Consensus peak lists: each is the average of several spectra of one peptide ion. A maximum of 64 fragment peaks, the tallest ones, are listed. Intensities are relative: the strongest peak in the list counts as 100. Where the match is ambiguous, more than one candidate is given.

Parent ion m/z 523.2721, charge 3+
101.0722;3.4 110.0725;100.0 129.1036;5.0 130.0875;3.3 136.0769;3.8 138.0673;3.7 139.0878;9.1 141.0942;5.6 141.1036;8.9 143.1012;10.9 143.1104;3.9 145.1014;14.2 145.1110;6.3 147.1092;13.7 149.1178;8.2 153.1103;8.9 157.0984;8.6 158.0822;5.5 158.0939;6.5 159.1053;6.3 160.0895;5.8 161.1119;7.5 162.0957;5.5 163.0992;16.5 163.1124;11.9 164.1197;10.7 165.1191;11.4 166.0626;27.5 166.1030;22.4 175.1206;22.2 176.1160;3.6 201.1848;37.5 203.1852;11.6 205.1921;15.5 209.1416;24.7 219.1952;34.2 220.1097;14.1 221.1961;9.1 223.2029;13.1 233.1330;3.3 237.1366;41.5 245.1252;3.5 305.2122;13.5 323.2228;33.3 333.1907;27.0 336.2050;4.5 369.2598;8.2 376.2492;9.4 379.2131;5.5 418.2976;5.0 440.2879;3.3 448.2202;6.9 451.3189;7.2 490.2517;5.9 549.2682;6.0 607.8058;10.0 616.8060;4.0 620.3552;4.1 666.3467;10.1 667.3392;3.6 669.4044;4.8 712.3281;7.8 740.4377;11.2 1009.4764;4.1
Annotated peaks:
175.1206,y1 +R
333.1907,y3 +AS
448.2202,y4 +N(+0.98)
549.2682,y5 +T
712.3281,y6 +Y
158.0939,y1-NH3
245.1252,y2-NH3
1009.4764,y9-H2O
110.0725,imm(H)
136.0769,imm(Y)
305.2122,cleaved tag
Ranked matches: {"(+304.21)-VHVTDYTN(+0.98)ASR": "very high"}
Protein: Glycerol kinase (glpK, P0A6F3)

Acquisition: The sample originates from Escherichia coli. The fragmentation method was HCD.